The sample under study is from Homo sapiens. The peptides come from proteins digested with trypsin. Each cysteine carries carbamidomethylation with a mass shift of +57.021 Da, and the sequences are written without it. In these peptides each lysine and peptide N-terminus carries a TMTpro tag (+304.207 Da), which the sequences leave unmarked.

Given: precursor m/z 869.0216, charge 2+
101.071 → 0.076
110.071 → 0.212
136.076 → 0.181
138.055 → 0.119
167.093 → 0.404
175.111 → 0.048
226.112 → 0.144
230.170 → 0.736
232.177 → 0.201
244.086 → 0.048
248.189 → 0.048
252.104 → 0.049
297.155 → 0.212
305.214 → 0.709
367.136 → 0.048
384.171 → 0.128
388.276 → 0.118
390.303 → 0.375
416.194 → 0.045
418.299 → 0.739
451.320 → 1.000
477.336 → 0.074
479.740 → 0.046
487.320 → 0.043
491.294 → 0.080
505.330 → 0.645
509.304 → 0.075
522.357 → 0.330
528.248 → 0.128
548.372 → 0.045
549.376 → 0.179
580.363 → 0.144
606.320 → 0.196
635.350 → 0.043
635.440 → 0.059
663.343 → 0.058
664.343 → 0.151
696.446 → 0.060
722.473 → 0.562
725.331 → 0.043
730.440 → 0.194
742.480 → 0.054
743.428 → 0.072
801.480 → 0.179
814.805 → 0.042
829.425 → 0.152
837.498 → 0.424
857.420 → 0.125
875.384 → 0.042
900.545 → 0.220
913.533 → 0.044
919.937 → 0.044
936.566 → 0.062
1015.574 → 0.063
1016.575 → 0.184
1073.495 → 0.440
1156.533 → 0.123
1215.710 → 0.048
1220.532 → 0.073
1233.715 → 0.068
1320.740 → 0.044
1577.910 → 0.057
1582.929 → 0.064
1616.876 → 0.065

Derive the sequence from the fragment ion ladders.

At charge 2+, a precursor m/z of 869.0216 gives a neutral mass of 1736.029 Da.

Reading from the C-terminal end, the y series starts at water plus a proton (19.018):
y1 451.320: +432.302 = K(+304.21)
y2 522.357: +71.037 = A
y3 635.440: +113.083 = L/I
y4 722.473: +87.033 = S
y5 837.498: +115.025 = tentatively D
y6 936.566: +99.068 = V
Taking the last y ion from MH+ leaves 800.47 = unidentified residues

b ladder from the N-terminus, baseline proton = 1.007:
b1 418.299: +417.292 = L/I with the terminal +304.21
b2 505.330: +87.031 = S
b4 730.440: +225.110 = maybe P + Q; order not shown
b5 801.480: +71.040 = A
b6 900.545: +99.065 = V
b7 1015.574: +115.029 = tentatively D

Partial sequence: LS<gap 225.110>AV<gap 115.029>SLAK. Each L may be isoleucine.

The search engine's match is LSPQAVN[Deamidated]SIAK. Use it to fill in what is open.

The gap of 225.110 is PQ, calculated 225.111.
The gap of 115.029 is N[Deamidated], calculated 115.027.
Its calculated mass is 1736.033 Da, and the precursor gives 1736.029.

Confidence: confident, 99%
What each peak is:
101.07 immonium Q
297.16 PQA internal
305.21 cleaved tag
390.30 a1
418.30 b1
451.32 y1
477.34 a2
487.32 b2-H2O
505.33 b2
522.36 y2
635.44 y3
722.47 y4
730.44 b4
801.48 b5
837.50 y5
900.55 b6
936.57 y6
1015.57 b7